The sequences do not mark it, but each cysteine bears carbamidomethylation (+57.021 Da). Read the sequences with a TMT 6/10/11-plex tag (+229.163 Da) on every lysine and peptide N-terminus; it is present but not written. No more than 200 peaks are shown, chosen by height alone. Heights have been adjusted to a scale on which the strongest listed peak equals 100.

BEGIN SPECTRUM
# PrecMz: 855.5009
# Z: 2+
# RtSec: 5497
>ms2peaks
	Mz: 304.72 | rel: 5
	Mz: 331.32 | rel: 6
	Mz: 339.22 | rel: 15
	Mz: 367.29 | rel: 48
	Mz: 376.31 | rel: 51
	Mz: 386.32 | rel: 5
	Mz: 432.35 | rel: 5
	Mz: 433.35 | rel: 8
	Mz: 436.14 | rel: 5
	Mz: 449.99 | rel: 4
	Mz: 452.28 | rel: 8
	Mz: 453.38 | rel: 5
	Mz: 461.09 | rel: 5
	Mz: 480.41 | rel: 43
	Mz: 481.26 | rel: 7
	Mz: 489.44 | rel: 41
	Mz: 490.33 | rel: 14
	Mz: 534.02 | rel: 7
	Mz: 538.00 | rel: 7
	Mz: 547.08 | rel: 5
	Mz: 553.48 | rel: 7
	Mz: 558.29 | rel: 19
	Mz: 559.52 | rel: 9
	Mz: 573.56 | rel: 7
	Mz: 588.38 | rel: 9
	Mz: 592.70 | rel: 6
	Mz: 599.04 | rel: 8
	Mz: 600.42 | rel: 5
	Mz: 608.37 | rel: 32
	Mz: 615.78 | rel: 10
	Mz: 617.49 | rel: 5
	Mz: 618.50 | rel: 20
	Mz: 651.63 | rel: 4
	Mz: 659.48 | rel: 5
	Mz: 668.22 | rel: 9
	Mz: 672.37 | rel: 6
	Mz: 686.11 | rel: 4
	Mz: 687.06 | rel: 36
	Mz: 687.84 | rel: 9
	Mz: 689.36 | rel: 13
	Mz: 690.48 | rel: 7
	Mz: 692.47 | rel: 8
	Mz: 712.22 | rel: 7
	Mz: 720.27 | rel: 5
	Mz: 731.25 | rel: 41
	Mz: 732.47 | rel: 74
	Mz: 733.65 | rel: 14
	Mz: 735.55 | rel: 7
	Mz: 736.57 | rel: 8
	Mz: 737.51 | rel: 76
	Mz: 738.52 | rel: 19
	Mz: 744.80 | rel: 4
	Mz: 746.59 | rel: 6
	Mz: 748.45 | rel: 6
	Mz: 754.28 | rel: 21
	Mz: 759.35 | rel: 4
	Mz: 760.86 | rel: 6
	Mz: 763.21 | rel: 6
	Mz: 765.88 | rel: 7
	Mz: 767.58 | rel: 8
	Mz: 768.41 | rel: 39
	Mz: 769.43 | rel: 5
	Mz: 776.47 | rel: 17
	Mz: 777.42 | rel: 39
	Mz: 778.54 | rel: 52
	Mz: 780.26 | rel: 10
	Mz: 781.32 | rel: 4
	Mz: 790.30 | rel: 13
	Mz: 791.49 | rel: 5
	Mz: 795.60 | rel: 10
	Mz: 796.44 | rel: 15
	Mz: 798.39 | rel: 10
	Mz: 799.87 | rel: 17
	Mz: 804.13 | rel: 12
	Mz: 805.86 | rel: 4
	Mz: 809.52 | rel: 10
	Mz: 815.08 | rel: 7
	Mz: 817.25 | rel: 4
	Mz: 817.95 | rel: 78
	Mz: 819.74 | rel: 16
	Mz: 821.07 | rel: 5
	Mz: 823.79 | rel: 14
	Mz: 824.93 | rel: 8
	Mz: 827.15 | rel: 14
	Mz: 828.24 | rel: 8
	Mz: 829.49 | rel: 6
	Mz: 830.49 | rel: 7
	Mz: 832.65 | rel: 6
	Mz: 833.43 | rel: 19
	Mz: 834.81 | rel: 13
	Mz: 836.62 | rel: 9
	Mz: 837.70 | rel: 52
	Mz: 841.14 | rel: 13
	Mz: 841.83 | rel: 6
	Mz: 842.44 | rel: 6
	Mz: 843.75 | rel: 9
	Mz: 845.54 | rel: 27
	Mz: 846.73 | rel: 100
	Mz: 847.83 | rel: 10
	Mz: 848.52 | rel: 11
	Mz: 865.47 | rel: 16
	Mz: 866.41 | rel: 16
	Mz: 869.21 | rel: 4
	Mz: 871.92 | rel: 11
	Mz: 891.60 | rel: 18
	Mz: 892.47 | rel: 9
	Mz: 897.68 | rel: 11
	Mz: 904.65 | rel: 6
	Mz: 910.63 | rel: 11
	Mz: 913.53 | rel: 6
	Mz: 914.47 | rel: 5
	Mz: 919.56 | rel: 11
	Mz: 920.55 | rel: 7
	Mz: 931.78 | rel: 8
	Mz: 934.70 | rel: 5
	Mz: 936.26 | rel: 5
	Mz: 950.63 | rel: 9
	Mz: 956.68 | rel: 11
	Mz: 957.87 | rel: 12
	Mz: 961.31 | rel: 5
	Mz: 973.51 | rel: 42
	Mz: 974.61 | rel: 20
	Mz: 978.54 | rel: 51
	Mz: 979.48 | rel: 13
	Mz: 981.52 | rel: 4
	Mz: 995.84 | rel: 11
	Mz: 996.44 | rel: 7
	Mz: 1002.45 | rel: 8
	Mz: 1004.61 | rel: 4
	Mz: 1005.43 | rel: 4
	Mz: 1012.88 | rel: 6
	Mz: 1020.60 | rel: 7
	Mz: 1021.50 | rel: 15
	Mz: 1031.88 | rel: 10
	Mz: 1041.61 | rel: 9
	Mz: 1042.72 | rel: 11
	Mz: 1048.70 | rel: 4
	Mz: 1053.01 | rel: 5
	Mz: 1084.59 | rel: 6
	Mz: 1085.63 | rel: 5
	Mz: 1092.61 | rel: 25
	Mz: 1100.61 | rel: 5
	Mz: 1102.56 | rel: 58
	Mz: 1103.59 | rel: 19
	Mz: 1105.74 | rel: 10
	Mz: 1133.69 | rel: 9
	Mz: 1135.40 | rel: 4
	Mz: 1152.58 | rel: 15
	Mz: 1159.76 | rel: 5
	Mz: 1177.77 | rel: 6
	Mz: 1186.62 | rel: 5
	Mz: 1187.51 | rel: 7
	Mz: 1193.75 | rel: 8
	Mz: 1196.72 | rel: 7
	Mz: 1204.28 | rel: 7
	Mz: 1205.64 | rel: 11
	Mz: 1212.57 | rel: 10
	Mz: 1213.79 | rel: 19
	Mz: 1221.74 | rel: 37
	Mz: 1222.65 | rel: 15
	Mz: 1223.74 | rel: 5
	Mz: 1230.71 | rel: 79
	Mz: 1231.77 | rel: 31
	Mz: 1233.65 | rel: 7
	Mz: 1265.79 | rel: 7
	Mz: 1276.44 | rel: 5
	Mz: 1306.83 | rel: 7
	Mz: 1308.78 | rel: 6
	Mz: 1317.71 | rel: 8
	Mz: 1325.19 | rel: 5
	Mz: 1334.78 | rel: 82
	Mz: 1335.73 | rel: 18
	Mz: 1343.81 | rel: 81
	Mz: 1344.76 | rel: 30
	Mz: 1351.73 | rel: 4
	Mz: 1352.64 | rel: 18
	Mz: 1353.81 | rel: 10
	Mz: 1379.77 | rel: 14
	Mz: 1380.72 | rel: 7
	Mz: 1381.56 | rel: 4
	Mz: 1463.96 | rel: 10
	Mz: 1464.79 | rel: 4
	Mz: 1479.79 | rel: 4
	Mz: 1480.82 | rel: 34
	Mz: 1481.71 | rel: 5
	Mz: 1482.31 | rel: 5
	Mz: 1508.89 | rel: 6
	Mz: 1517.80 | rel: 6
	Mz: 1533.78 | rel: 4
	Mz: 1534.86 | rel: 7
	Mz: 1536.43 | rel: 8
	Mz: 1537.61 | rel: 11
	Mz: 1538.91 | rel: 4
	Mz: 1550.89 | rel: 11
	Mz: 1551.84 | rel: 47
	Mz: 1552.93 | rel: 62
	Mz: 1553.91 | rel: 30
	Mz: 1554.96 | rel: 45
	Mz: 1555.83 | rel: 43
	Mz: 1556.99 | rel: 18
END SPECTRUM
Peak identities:
376.31  y1 +K
489.44  y2 +L
618.50  y3 +E
732.47  y4 +N
845.54  y5 +L
973.51  y6 +Q
1102.56  y7 +E
1230.71  y8 +Q
1343.81  y9 +L
367.29  b1 +H
480.41  b2 +L
608.37  b3 +Q
737.51  b4 +E
865.47  b5 +Q
978.54  b6 +L
1092.61  b7 +N
1221.74  b8 +E
1334.78  b9 +L
600.42  y3-18
848.52  b5-17
1317.71  b9-17
339.22  a1
452.28  a2
950.63  a6
846.73  parent-18(2+)
481.26  b2+i
490.33  y2+i
733.65  y4+i
738.52  b4+i
974.61  y6+i
979.48  b6+i
1103.59  y7+i
1222.65  b8+i
1231.77  y8+i
1335.73  b9+i
1344.76  y9+i
Call: HLQEQLNELK
Match probability: 0.99
Modified residues: only the fixed ones
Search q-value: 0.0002
From protein: Merlin (NF2, P35240)
Protein positions: 534-543
Protein's organism: Homo sapiens
Precursor neutral mass: 1708.987 Da
Order not shown by the fragments: none

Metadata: The sample analysed here came from Homo sapiens. Cleaved with trypsin. The peptide ions were fragmented by CID; the mass spectrometer was Orbitrap Fusion. Fragment tolerance: 0.5 m/z.